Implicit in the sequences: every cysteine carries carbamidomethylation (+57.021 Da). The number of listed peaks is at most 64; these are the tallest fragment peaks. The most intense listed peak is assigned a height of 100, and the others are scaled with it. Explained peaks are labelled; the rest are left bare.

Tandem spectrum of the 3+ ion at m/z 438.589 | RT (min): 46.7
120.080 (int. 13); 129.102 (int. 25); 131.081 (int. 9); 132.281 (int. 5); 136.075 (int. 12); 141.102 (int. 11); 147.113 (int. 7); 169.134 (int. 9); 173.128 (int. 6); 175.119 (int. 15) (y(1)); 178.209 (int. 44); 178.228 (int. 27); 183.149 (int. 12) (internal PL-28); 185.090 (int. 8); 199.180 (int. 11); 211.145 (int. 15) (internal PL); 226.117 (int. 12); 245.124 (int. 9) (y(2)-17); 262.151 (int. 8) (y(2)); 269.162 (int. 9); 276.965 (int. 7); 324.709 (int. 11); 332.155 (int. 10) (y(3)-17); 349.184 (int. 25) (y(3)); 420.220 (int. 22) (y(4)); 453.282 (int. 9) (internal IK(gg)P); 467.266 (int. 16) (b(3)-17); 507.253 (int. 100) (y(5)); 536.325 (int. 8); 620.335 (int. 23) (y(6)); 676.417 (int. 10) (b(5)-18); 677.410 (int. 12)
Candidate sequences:
#1 QIK(gg)PLLSASSR | 0.99
Modified residues: a diglycine remnant of ubiquitin on K3 | Calculated monoisotopic mass: 1312.7463 Da | Intensity explained: 53% | Cleavages seen: 6 of 10 | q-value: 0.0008 | Organism: Homo sapiens | Order not shown by the fragments: Q1-L5

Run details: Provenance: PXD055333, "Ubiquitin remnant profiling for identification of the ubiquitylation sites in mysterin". The biological material was derived from Homo sapiens. Recorded for this sample: strain: HEK293T; material: cells; genotype: mysterin wild type overexpression; extract: K-ε-GG ubiquitin remnant peptide enrichment. Digestion of the proteins employed trypsin. Run on Orbitrap Fusion Lumos, fragmented with HCD.